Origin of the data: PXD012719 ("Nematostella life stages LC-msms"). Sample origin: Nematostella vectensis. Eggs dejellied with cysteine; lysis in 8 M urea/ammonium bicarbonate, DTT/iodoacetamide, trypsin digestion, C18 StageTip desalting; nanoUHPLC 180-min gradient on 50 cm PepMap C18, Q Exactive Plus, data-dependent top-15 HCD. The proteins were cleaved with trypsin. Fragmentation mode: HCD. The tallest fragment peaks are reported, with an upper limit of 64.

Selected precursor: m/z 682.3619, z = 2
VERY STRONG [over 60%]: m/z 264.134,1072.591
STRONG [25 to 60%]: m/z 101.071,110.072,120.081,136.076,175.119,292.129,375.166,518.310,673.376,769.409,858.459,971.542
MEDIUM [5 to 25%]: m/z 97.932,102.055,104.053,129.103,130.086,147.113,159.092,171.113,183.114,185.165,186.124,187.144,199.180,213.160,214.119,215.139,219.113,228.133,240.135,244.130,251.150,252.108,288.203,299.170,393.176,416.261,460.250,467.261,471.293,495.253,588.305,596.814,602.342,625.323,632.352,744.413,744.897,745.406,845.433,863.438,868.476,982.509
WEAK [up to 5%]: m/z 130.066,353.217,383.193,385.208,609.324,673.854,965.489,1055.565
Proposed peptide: (cam)-AYTINAAWQLR (prob. 60%)
Measured neutral mass: 1362.709 Da
Assigned peaks:
175.119  y1 +R
288.203  y2 +L
416.261  y3 +Q
602.342  y4 +W
673.376  y5 +A
744.413  y6 +A
858.459  y7 +N
971.542  y8 +I
1072.591  y9 +T
292.129  b2 +(cam)-AY
393.176  b3 +T
1055.565  y9-NH3
609.324  y10-H2O++
375.166  b3-H2O
101.071  a1
264.134  a2
673.854  parent-NH3++
187.144  int TI-CO
215.139  int TI
228.133  int IN
299.170  int INA
136.076  imm Y
159.092  imm W